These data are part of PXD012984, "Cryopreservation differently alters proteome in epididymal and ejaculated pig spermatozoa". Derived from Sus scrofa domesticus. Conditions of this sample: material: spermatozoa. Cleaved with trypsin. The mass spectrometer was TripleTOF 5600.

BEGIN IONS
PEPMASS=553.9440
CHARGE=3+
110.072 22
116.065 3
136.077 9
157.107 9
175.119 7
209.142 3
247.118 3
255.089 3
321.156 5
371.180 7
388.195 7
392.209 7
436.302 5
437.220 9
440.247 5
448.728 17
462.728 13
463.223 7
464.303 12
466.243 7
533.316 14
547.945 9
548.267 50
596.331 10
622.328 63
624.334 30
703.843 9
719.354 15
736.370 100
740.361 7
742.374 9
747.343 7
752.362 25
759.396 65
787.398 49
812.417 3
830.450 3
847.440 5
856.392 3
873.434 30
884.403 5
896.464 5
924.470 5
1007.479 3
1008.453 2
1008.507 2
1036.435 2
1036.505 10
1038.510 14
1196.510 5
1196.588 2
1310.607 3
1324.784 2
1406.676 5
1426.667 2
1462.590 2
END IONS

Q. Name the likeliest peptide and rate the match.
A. RPPLC[Carbamidomethyl]YHNGVQYR [high, 99%]

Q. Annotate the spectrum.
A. 736.37 [y6] | 759.40 [a6] | 622.33 [y5] | 548.27 [b9²⁺] | 787.40 [b6] | 873.43 [y7] | 624.33 [b5] | 752.36 [y12²⁺] | 110.07 [imm. H] | 719.35 [y6-NH3] | 1038.51 [b8] | 462.73 [b7²⁺] | 464.30 [b4] | 1036.51 [y8] | 437.22 [y7²⁺] | 136.08 [imm. Y] | 547.95 [precursor-H2O³⁺] | 703.84 [y11²⁺] | 175.12 [y1] | 466.24 [y3] | 321.16 [y2-NH3] | 436.30 [a4] | 1196.51 [y9] | 1406.68 [y11] | 856.39 [y7-NH3]

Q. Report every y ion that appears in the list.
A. y1, y3, y5, y6, y7, y8, y9, y11 and y12.